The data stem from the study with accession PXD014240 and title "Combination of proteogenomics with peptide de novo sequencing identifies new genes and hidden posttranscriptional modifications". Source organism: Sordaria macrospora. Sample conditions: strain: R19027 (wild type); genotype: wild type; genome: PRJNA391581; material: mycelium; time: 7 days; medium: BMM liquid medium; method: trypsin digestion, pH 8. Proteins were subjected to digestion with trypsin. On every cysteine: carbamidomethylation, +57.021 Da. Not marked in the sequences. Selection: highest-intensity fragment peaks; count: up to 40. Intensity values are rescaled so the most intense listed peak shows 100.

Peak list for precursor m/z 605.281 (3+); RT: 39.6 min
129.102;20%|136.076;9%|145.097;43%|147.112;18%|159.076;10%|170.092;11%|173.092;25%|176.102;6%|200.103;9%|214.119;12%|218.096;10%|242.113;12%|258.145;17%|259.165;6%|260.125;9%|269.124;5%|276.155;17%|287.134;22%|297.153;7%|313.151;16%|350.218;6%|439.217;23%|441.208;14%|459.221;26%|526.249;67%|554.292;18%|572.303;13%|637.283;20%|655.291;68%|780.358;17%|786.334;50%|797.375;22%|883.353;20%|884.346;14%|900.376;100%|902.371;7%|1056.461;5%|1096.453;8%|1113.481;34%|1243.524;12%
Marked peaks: y1-18 129.102, Imm-Y 136.076, a2 145.097, y1 147.112, int. AS 159.076, b2 173.092, int. AQ 200.103, int. VN 214.119, b3-18 242.113, y2-18 258.145, b3 260.125, int. SAQ-18 269.124, y2 276.155, int. SAQ 287.134, b4-18 313.151, y3 439.217, b5-18 441.208, b5 459.221, y4 526.249, b6-18 554.292, b6 572.303, y5-18 637.283, y5 655.291, y6 786.334, b9-18 797.375, y7-17 883.353, y7 900.376, y9 1056.461, y10-17 1096.453, y10 1113.481
Proposed peptide: TASAQLEGGVNMESYEK [99%]
Monoisotopic mass: 1812.8200 Da; Intensity explained: 88%; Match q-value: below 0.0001; Protein match: Inosine-5'-monophosphate dehydrogenase (SMACR_02848, A0A8S8ZTT4); Taxon: Sordaria macrospora; Observed mass: 1812.821 Da; Residues the ladder does not order: T1-A2, A4-Q5, G9-V10